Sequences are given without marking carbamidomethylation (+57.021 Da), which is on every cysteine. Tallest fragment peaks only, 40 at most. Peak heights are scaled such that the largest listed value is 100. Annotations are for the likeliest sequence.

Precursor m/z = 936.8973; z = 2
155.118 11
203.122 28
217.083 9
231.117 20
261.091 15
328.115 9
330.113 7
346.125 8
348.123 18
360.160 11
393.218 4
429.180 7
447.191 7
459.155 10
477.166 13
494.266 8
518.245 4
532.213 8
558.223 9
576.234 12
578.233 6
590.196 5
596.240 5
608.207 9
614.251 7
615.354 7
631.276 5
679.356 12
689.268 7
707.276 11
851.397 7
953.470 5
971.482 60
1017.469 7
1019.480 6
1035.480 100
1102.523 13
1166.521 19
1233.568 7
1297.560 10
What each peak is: y3 +M[Oxidation]VK 393.218, y4 +T 494.266, y8 851.397, y10 +PS 1035.480, y10++ 518.245, y11 +M 1166.521, y12 +M 1297.560, b2 +VM 231.117, b3 +E 360.160, b4 +S 447.191, b5 +E 576.234, b6 +M 707.276, y10-CH4SO 971.482, y10-H2O 1017.469, y11-CH4SO 1102.523, y12-CH4SO 1233.568, b4-H2O 429.180, b5-H2O 558.223, b6-H2O 689.268, a2 203.122, int ES 217.083, int ME 261.091, int ESE-H2O 328.115, int MES-H2O 330.113, int ESE 346.125, int MES 348.123, int MESE 477.166
Top candidate: VMESEMMPSGDGQTM[Oxidation]VK (prob. 0.99)
Modified residues: oxidation on M15
Molecular formula: C74H125N19O29S4
Theoretical neutral mass: 1871.7773 Da
Bonds covered: 9 of 16
Observed mass: 1871.780 Da

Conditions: The specimen is from Bombyx mori. Experimental condition: material: whole animal; time: pupa, day 3 post-pupation; stage: pupa. The peptides come from proteins digested with trypsin. Spectra were recorded on Orbitrap Exploris 480 using HCD fragmentation.